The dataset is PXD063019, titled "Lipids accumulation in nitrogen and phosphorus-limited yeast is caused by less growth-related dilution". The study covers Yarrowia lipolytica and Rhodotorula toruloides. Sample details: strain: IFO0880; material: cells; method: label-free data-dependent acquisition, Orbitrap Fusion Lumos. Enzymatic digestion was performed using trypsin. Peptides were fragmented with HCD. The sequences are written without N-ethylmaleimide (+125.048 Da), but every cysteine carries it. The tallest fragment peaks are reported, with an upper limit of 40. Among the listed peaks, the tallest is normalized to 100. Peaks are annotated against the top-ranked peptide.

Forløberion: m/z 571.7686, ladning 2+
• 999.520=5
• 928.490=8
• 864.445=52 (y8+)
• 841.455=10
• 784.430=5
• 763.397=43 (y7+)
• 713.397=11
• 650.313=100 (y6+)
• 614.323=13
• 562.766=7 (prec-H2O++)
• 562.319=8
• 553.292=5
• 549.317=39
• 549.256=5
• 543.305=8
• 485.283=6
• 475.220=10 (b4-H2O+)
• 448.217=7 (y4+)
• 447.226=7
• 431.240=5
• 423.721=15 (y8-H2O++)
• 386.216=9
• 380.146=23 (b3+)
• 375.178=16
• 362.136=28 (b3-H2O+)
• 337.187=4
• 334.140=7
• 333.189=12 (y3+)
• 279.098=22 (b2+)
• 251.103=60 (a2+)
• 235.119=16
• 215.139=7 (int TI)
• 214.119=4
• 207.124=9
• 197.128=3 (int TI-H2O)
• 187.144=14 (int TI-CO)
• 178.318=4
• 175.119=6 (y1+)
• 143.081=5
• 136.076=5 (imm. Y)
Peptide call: DYTITTDASR
Probability correct: 99%
Mods: none; Formula: C47H75N13O20; Monoisotopic mass: 1141.5251 Da; Precursor error: -2.2 ppm; Cleavages seen: 6 of 9; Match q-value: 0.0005; Measured neutral mass: 1141.523 Da; Stretches of unproven order: D1-Y2, A8-S9